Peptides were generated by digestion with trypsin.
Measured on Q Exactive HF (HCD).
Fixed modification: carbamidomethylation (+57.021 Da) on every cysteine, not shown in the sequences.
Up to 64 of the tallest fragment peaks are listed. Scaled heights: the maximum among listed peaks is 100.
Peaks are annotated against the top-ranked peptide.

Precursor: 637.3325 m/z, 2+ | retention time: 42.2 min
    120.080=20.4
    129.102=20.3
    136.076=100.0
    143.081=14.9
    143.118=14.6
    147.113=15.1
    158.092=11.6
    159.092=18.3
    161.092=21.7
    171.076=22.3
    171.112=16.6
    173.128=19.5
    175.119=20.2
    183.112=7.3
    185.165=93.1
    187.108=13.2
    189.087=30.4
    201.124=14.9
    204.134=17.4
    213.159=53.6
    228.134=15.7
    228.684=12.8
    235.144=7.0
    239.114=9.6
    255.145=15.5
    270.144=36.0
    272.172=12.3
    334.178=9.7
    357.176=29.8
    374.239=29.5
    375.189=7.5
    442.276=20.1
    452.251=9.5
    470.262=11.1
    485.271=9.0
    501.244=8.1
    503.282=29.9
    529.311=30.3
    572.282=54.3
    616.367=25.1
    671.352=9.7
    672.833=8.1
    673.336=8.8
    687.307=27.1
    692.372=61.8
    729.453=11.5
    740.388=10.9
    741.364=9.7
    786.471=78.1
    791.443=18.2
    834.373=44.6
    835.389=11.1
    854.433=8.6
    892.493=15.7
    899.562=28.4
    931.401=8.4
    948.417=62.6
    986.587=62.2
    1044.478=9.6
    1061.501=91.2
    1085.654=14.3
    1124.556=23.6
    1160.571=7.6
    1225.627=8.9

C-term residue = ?
Arginine (R)

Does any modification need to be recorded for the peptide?
No, nothing to report.

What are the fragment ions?
175.119  y1
501.244  y3
572.282  y4
687.307  y5
834.373  y6
948.417  y7
1061.501  y8
1160.571  y9
213.159  b2
158.092  y1-17
1044.478  y8-17
185.165  a2
120.080  imm. F
136.076  imm. Y

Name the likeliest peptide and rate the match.
LVLNFDAYYR (99%)

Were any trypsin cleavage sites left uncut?
Zero.

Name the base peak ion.
The identity of the m/z 136.076 peak is imm. Y: the immonium ion of tyrosine.

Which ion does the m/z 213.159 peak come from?
The peak at m/z 213.159 comes from b2, that is, the first 2 residues (LV), charge 1+.